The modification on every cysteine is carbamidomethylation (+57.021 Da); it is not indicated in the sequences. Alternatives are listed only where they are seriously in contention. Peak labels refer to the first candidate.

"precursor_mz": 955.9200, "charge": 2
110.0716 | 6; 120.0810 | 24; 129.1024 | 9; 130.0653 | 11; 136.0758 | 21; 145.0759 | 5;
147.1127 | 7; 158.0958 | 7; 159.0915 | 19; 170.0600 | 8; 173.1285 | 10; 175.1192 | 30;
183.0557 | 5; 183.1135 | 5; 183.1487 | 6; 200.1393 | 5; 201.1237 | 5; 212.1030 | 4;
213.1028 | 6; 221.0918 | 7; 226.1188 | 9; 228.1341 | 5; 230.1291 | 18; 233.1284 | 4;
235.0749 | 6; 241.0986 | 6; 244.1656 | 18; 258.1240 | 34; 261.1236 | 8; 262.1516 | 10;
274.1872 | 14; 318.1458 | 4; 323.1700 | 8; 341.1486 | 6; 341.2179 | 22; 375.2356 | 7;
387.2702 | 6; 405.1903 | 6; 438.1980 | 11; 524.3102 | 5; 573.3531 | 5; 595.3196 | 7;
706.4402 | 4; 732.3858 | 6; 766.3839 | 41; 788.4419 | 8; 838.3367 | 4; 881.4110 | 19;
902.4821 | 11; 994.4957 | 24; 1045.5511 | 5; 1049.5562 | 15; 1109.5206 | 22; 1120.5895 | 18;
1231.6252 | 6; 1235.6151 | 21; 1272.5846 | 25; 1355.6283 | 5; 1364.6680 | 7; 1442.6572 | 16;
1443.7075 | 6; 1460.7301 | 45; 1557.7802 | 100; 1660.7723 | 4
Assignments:
* 175.1192 = y1 +R
* 262.1516 = y2 +S
* 375.2356 = y3 +I
* 595.3196 = y5 +GY
* 766.3839 = y7 +GN
* 881.4110 = y8 +D
* 994.4957 = y9 +L
* 1109.5206 = y10 +D
* 1272.5846 = y11 +Y
* 258.1240 = b2 +WA
* 405.1903 = b3 +F
* 1355.6283 = y12-64
* 1442.6572 = y13-64
* 230.1291 = a2
* 120.0810 = Imm-F
* 136.0758 = Imm-Y
* 159.0915 = Imm-W
Proposed peptides:
1. WAFSM[Oxidation]YDLDGNGYISR: 99%
Modified residues: oxidation on M5
Chemical formula: C86H119N21O27S
Theoretical neutral mass: 1909.8305 Da
Intensity explained: 39%
Bond coverage: 11 of 15
Protein: Neurocalcin homolog (LOC118262293, A0A2H1VGM0)
Location: 103-118
Species: Spodoptera frugiperda
Precursor neutral mass: 1909.825 Da

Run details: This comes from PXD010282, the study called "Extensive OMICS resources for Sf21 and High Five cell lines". The study covers Spodoptera frugiperda and Trichoplusia ni. Experimental condition: strain: Sf21; material: cells; extract: tryptic peptides, high pH reversed-phase prefractionated; method: MaxQuant Andromeda peak list, HCD FTMS. Protein digestion was performed with trypsin. Note that fragments of known charge are reported as if singly charged.